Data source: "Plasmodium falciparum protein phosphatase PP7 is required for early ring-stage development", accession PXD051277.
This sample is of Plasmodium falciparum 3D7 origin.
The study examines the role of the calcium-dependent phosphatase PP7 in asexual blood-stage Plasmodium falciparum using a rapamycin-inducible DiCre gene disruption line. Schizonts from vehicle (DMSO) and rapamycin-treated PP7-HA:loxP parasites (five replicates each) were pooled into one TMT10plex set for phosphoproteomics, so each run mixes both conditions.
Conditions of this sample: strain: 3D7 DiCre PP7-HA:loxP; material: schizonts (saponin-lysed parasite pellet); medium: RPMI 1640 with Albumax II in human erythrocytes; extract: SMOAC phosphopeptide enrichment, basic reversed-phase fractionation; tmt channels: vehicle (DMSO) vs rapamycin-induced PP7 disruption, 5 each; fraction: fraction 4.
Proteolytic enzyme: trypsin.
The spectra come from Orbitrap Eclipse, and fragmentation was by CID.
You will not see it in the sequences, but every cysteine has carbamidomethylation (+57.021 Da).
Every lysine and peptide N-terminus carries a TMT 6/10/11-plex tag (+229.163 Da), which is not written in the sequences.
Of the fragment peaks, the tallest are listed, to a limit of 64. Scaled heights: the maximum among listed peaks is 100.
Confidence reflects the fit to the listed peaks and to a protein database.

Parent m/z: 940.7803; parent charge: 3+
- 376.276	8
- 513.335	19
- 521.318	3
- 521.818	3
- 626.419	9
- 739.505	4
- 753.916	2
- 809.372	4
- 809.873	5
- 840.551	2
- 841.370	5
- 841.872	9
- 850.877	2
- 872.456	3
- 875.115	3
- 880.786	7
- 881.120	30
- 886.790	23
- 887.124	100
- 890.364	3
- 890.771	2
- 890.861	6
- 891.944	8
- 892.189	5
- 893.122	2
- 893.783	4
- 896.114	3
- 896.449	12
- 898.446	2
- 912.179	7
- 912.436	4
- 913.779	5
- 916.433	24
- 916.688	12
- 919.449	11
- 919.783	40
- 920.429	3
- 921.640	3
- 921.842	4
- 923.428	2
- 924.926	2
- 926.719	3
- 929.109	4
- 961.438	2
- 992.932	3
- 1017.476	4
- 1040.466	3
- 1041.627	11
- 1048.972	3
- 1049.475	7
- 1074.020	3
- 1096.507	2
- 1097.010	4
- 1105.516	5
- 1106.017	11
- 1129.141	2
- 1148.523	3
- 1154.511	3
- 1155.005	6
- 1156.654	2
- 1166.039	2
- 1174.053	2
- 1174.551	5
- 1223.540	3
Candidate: M(ox)RNEENES(ph)TTFDNSTLIHK
How sure: 0.45
Competing matches: M(ox)RNEENEST(ph)TFDNSTLIHK [0.25]; M(ox)RNEENESTT(ph)FDNSTLIHK [0.20]
From protein: Uncharacterized protein (PF3D7_1366300, A0A5K1K933)
Residues: 3565-3583
Organism: Plasmodium falciparum
Precursor neutral mass: 2819.319 Da
Peak identities, taking the likeliest candidate:
m/z 513.34: y2
m/z 1041.63: y7
m/z 919.45: parent-CH4SO 3+
m/z 1106.02: b17-H3PO4 2+ 13C
m/z 626.42: y3
m/z 841.87: b12-H3PO4 2+ 13C
m/z 376.28: y1
m/z 1155.01: b17 2+ 13C
m/z 890.86: b12 2+ 13C
m/z 841.37: b12-H3PO4 2+
m/z 1174.55: b18-H3PO4 2+ 13C
m/z 1105.52: b17-H3PO4 2+
m/z 739.51: y4
m/z 521.82: y7 2+ 13C
m/z 890.36: b12 2+
m/z 1154.51: b17 2+
m/z 521.32: y7 2+
m/z 1048.97: b16-H3PO4 2+
m/z 1148.52: b7
m/z 840.55: y5
m/z 1156.65: y8
m/z 1174.05: b18-H3PO4 2+